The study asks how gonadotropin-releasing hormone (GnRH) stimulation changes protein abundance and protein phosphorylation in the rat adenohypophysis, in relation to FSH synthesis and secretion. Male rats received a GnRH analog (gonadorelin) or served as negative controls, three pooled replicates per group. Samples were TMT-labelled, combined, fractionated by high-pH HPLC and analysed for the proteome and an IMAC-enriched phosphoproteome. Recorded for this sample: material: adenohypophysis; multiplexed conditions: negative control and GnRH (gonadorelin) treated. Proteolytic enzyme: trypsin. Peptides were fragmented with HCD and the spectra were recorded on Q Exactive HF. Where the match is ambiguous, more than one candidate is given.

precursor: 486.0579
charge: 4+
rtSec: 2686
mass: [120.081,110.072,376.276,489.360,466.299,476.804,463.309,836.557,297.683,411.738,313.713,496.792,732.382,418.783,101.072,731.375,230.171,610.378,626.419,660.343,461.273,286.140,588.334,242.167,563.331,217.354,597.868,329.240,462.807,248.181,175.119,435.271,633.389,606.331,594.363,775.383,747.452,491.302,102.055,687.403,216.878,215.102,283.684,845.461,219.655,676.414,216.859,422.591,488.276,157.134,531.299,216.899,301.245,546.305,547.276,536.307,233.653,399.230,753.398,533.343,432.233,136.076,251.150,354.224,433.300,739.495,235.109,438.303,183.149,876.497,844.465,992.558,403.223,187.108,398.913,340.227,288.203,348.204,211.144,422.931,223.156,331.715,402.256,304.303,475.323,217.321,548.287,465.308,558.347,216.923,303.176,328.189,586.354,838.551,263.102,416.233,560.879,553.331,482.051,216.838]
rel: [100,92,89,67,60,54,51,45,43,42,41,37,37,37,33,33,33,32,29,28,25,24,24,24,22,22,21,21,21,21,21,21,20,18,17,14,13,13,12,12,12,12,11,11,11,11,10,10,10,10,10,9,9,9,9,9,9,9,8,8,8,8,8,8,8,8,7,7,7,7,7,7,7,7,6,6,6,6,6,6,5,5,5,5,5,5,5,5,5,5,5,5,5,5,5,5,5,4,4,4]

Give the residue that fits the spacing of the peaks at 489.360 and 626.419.
The gap comes to 137.059. The residue that fits is histidine (H), residue mass 137.059.

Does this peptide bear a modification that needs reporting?
Yes. To report: a TMT 6/10/11-plex tag on the N-terminus and a TMT 6/10/11-plex tag on K13.

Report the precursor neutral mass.
1940.202 Da, which is the difference m/z − 1.00728 multiplied by 4.

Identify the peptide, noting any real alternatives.
#1 [TMT6plex]-VHQLDVAIPLHLK[TMT6plex], confident, 99%

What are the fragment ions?
101.072 imm Q | 110.072 imm H | 230.171 whole tag | 233.653 b2 2+ | 286.140 int. DVA | 297.683 b3 2+ | 301.245 a1 | 313.713 y3 2+ | 328.189 int. LDV | 329.240 b1 | 348.204 int. PLH | 354.224 b4 2+ | 376.276 y1 | 403.223 b5-NH3 2+ | 411.738 b5 2+ | 418.783 y5 2+ | 438.303 a2 | 461.273 b6 2+ | 466.299 b2 | 475.323 y6 2+ | 488.276 b7-NH3 2+ | 489.360 y2 | 496.792 b7 2+ | 553.331 b8 2+ | 594.363 b3 | 626.419 y3 | 836.557 y5

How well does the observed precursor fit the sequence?
The m/z calculates to 486.0567, so the error is +2.5 ppm.

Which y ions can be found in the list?
y1, y2, y3, y5 and y6.

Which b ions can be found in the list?
b1, b2, b3, b4, b5, b6, b7 and b8.

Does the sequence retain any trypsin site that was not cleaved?
None present.